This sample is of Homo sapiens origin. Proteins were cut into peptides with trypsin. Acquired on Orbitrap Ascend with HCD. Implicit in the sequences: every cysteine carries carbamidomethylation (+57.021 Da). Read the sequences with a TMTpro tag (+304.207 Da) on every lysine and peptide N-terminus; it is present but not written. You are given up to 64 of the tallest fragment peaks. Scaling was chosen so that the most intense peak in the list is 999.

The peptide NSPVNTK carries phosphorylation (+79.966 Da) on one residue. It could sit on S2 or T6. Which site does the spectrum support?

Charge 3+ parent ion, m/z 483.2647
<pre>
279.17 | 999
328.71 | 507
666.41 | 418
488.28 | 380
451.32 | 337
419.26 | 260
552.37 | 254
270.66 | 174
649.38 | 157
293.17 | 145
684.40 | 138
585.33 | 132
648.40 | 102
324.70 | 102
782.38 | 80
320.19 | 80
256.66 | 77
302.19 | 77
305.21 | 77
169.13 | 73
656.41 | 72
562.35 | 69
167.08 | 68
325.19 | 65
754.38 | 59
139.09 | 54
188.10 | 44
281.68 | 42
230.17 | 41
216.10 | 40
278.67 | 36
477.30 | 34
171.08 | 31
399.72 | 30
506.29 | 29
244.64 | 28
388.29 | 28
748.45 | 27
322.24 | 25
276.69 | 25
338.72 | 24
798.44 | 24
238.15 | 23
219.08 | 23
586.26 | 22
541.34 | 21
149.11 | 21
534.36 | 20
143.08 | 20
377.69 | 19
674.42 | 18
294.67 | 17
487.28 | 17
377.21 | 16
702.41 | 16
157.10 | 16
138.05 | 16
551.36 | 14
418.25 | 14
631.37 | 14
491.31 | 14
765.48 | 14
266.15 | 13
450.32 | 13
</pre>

Judged by y2 at 552.37, y3 at 666.41 and b4 at 782.38, the fit is to S2 and not to T6. The peptide is NS[Phospho]PVNTK; the site is S2.

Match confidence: 99%
Peak identities: internal NT-CO = 188.10, internal NT = 216.10, y2++ = 276.69, cleaved tag = 305.21, y3-H2O++ = 324.70, y3-NH3++ = 325.19, b1 = 419.26, y1 = 451.32, b2-H3PO4 = 488.28, y2-H2O = 534.36, y2 = 552.37, b3-H3PO4 = 585.33, b2 = 586.26, y3-H2O = 648.40, y3-NH3 = 649.38, y3 = 666.41, b4-H3PO4 = 684.40, y4-NH3 = 748.45, a4 = 754.38, y4 = 765.48, b4 = 782.38, b5-H3PO4 = 798.44